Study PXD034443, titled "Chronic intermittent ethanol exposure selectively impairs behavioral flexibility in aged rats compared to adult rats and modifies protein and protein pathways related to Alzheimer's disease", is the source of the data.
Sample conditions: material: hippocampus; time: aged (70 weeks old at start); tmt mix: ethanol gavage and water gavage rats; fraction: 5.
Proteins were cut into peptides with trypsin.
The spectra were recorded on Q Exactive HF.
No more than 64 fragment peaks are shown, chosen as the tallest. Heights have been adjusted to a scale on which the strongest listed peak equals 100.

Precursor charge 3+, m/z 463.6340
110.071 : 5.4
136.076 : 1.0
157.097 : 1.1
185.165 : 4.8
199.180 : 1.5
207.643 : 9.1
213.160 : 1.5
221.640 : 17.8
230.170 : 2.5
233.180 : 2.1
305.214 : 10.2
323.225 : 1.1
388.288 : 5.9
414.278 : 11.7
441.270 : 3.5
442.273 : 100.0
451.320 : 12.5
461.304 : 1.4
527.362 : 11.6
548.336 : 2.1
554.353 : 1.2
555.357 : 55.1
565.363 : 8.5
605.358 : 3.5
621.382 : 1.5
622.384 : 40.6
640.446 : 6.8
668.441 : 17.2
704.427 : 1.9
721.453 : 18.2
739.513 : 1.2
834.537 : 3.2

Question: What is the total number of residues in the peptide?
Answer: 7 residues.

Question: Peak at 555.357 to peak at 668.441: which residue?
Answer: Gap 113.084: leucine or isoleucine (L/I), residue mass 113.084.

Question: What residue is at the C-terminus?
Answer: Lysine (K).

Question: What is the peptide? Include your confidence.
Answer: (+304.21)-HILVGNK(+304.21)
P(correct): 99%
Runners-up: none close

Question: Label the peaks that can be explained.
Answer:
y1	451.320
y2	565.363
y3	622.384
y4	721.453
y5	834.537
b1	442.273
b1^2+	221.640
b2	555.357
b3	668.441
y2-NH3	548.336
y3-NH3	605.358
y4-NH3	704.427
a1	414.278
a2	527.362
a3	640.446
internal VG	157.097
internal LV-CO	185.165
internal LV	213.160
H immonium	110.071
cleaved tag	305.214

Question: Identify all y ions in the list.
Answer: y1, y2, y3, y4 and y5.

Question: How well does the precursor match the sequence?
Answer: The error is +0.4 ppm relative to the theoretical m/z of 463.6338.

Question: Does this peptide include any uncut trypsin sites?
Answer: Count: 0.

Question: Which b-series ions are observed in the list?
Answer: b1, b2 and b3.